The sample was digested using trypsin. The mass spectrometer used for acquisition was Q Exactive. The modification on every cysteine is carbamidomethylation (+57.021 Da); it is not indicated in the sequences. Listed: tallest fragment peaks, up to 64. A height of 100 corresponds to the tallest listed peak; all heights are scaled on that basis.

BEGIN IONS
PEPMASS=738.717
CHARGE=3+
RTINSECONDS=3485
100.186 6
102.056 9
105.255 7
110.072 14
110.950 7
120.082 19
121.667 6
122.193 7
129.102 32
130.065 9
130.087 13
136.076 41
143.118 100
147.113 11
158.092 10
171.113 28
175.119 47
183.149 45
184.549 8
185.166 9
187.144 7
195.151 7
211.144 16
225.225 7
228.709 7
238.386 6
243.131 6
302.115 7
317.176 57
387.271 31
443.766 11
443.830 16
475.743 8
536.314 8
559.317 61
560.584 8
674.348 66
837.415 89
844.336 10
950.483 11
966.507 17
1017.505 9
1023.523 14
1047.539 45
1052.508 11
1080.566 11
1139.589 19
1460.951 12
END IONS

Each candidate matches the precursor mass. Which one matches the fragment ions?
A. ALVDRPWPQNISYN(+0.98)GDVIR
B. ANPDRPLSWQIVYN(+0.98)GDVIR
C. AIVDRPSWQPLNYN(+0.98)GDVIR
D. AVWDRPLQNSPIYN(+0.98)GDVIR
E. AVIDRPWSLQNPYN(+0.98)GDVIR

Choice D (AVWDRPLQNSPIYN(+0.98)GDVIR). Looking at matched b and y ions, we get 5 for A, 6 for B, 5 for C, 11 for D and 6 for E.

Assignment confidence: confident
Interpreted peaks: 143.12 a2; 837.42 y7; 674.35 y6; 559.32 y5; 175.12 y1; 1047.54 y9; 183.15 internal-PL-CO; 136.08 imm(Y); 387.27 y3; 171.11 b2; 966.51 b8; 211.14 internal-PL; 1080.57 b9; 950.48 y8; 158.09 y1-NH3; 475.74 y8 2+; 302.12 internal-WD